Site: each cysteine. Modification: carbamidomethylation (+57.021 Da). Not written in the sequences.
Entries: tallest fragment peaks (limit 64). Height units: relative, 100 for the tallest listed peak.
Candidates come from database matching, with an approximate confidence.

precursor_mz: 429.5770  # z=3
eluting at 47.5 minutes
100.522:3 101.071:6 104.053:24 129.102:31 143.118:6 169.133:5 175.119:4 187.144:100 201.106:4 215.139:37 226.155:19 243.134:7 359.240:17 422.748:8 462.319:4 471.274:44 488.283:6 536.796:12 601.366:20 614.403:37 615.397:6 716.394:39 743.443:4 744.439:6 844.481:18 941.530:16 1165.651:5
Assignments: 175.12 -> y1 +R; 359.24 -> y3 +LA; 488.28 -> y4 +Q[Deamidated]; 601.37 -> y5 +I; 716.39 -> y6 +D; 844.48 -> y7 +K; 422.75 -> y7²⁺; 471.27 -> y8²⁺ +P; 536.80 -> y9²⁺ +M; 215.14 -> b2 +TI; 187.14 -> a2; 226.16 -> PK internal; 243.13 -> IQ[Deamidated] internal; 104.05 -> immonium M
Match: TIMPKDIQ[Deamidated]LAR - 0.99
Mods: deamidation on Q8; Calculated monoisotopic mass: 1285.7064 Da; Precursor mass error: +2.1 ppm; Matched intensity: 73%

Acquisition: Sample organism: Homo sapiens. Sample conditions: strain: SUP-B15; material: cells; extract: HLA class I bound peptides (immunoprecipitation); method: Q Exactive. Fragmentation = HCD.